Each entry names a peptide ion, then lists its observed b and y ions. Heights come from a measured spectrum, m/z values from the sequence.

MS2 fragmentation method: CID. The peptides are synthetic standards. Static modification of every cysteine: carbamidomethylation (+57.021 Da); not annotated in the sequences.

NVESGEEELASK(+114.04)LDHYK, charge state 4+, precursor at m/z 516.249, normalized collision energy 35
    214.119=20 b2
    225.787=1 y5+++
    310.176=3 y2
    343.161=5 b3
    359.189=2 y8+++
    396.884=10 y9+++
    430.193=5 b4
    439.898=5 y10+++
    447.235=3 y3
    459.246=8 y6++
    482.912=9 y11+++
    487.215=10 b5
    502.762=41 y7++
    525.927=3 y12+++
    538.280=76 y8++
    544.934=14 y13+++
    562.262=6 y4
    573.944=33 y14+++
    594.822=65 y9++
    616.257=11 b6
    616.958=100 y15+++
    639.294=4 b16+++
    649.981=10 y16+++
    659.344=54 y10++
    675.346=5 y5
    694.320=3 b12++
    723.865=33 y11++
    745.300=5 b7
    788.386=4 y12++
    808.376=1 b14++
    816.897=4 y13++
    860.413=4 y14++
    874.342=10 b8

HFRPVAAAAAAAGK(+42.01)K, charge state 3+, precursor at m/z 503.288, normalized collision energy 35
    147.113=3 y1
    159.113=1 y2++
    223.142=2 y4++
    258.661=2 y5++
    269.648=3 b4++
    285.135=5 b2
    294.179=5 y6++
    317.218=11 y2
    319.182=4 b5++
    329.698=4 y7++
    354.701=6 b6++
    365.216=4 y8++
    374.240=32 y3
    390.219=19 b7++
    400.735=6 y9++
    425.738=58 b8++
    436.253=9 y10++
    441.236=7 b3
    445.277=48 y4
    461.256=84 b9++
    485.788=60 y11++
    496.775=100 b10++
    516.314=35 y5
    532.293=29 b11++
    534.314=1 y12++
    538.288=3 b4
    567.812=20 b12++
    587.351=38 y6
    596.323=6 b13++
    612.365=10 y13++
    637.357=7 b5
    658.388=23 y7
    681.375=23 b14++
    685.899=16 y14++
    708.394=4 b6
    729.425=9 y8
    779.431=10 b7
    800.462=3 y9
    850.468=10 b8
    871.500=1 y10
    921.505=4 b9
    970.568=1 y11
    992.542=1 b10

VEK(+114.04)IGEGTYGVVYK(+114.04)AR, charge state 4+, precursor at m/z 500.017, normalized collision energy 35
    175.119=8 y1
    229.118=24 b2
    236.132=1 b3++
    244.651=7 y3++
    246.156=31 y2
    283.836=2 y6+++
    292.674=12 b4++
    302.843=2 y7+++
    321.184=3 b5++
    326.182=60 y4++
    357.198=7 y8+++
    375.716=35 y5++
    385.706=22 b6++
    390.880=5 y9+++
    409.888=13 y10+++
    414.217=15 b7++
    425.251=11 y6++
    452.902=10 y11+++
    453.761=23 y7++
    464.740=8 b8++
    471.256=51 b3
    471.909=47 y12+++
    488.294=100 y3
    509.604=4 y13+++
    535.293=23 y8++
    546.272=6 b9++
    574.783=19 b10++
    584.340=41 b4
    585.817=24 y9++
    590.316=54 y14+++
    608.316=4 b15+++
    614.328=67 y10++
    624.317=26 b11++
    633.330=18 y15+++
    641.362=7 b5
    651.357=88 y4
    673.851=23 b12++
    678.849=18 y11++
    707.360=26 y12++
    750.426=27 y5
    755.383=9 b13++
    763.902=6 y13++
    770.404=13 b6
    827.426=4 b7
    849.494=3 y6
    876.452=1 b14++
    884.971=2 y14++
    906.516=2 y7
    928.473=2 b8
    1148.558=2 b10

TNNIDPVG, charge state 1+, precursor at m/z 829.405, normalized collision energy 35
    272.160=8 y3
    330.141=7 b3
    387.187=17 y4
    443.225=16 b4
    500.271=2 y5
    558.252=100 b5
    614.314=5 y6
    655.305=2 b6
    754.373=98 b7

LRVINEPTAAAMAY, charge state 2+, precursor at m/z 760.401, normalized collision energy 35
    253.118=5 y2
    270.192=1 b2
    369.261=1 b3
    384.159=5 y3
    455.196=4 y4
    482.345=3 b4
    526.233=2 y5
    533.306=3 b10++
    568.825=21 b11++
    596.388=7 b5
    597.270=4 y6
    634.345=48 b12++
    669.864=100 b13++
    725.430=15 b6
    795.371=11 y8
    923.531=4 b8
    924.413=3 y9
    994.568=11 b9
    1038.456=3 y10
    1065.605=14 b10
    1136.642=20 b11
    1250.609=2 y12
    1267.683=12 b12